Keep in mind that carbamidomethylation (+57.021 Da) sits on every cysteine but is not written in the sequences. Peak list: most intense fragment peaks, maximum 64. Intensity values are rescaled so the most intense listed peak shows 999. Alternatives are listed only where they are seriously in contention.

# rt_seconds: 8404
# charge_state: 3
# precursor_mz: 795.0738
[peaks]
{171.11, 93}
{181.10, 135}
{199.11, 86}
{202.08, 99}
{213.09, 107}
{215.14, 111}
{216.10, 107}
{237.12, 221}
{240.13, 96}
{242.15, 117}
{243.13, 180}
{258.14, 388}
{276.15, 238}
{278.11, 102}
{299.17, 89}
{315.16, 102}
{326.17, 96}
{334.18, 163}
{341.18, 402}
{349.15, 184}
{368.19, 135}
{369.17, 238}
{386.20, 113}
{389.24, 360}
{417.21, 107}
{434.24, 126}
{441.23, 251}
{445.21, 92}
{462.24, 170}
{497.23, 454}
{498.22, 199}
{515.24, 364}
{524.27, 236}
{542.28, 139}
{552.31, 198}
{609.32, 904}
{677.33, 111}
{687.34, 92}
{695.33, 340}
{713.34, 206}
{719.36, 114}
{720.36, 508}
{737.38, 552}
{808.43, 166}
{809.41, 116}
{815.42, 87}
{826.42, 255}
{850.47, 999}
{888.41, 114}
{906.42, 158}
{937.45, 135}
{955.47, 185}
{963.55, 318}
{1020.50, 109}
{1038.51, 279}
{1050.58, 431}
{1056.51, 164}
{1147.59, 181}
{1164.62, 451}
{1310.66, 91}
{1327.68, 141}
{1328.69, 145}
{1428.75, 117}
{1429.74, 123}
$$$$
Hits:
1. QSGLEPTLETYNSLLQGYIEK (confidence 99%)
Formula: C106H167N25O37; Precursor error: +1.7 ppm; Cleavages seen: 15 of 20; Precursor neutral mass: 2382.200 Da
Annotation:
ion	m/z
y2	276.15
y3	389.24
y5	609.32
y6	737.38
y7	850.47
y8	963.55
y9	1050.58
y10	1164.62
y11	1327.68
b2	216.10
b4	386.20
b5	515.24
b7	713.34
b8	826.42
b9	955.47
b10	1056.51
y2-H2O	258.14
y6-H2O	719.36
y6-NH3	720.36
y10-NH3	1147.59
y11-NH3	1310.66
b4-H2O	368.19
b4-NH3	369.17
b5-H2O	497.23
b7-H2O	695.33
b8-NH3	809.41
b10-H2O	1038.51
internal GL	171.11
internal PT-H2O	181.10
internal PT	199.11
internal NS	202.08
internal TL	215.14
internal LQ	242.15
internal LE	243.13
internal YN	278.11
internal LQG	299.17
internal NSL	315.16
internal GYI	334.18
internal QGY	349.15
internal LEPT	441.23
internal LQGY	462.24
internal PTLET	542.28
y11 isotope	1328.69

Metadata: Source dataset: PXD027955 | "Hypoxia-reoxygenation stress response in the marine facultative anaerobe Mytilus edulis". Organism: Mytilus edulis. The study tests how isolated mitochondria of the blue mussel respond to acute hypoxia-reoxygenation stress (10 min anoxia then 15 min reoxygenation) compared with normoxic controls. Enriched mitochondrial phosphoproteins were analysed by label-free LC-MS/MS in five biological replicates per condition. The sample: material: digestive gland mitochondria; extract: phosphoprotein enrichment; treatment: normoxic control. The peptides come from proteins digested with trypsin. The measurements were made on Q Exactive.